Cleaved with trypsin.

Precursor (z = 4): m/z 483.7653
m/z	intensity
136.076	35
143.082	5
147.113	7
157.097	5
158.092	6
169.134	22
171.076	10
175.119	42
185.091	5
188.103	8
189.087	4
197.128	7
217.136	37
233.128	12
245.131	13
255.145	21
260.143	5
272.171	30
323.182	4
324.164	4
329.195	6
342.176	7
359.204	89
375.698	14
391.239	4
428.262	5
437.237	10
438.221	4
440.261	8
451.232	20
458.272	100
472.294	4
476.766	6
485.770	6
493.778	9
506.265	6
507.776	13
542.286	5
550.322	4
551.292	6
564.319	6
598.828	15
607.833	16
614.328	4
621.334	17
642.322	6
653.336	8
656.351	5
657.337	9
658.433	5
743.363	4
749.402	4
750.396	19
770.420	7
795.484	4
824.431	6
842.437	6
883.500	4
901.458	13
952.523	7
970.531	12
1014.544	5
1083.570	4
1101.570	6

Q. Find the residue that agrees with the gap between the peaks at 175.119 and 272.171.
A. Gap: 97.052 | Match: proline (P) | Residue mass: 97.053

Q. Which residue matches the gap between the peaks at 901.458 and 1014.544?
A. The two peaks differ by 113.086; this matches leucine or isoleucine (L/I), residue mass 113.084.

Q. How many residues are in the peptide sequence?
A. Residue count: 16.

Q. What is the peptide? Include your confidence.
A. IMKVEYHLLSPYVSPR [0.99]

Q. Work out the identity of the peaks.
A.
136.08	Imm-Y
157.10	SP-CO internal
158.09	y1-NH3
175.12	y1
185.09	SP internal
217.14	a2
245.13	b2
255.15	y2-NH3
260.14	MK internal
272.17	y2
342.18	y3-NH3
359.20	y3
440.26	y4-H2O
451.23	b7²⁺
458.27	y4
472.29	b4
507.78	b8²⁺
564.32	b9²⁺
598.83	b10-H2O²⁺
607.83	b10²⁺
621.33	y5
901.46	b7
1014.54	b8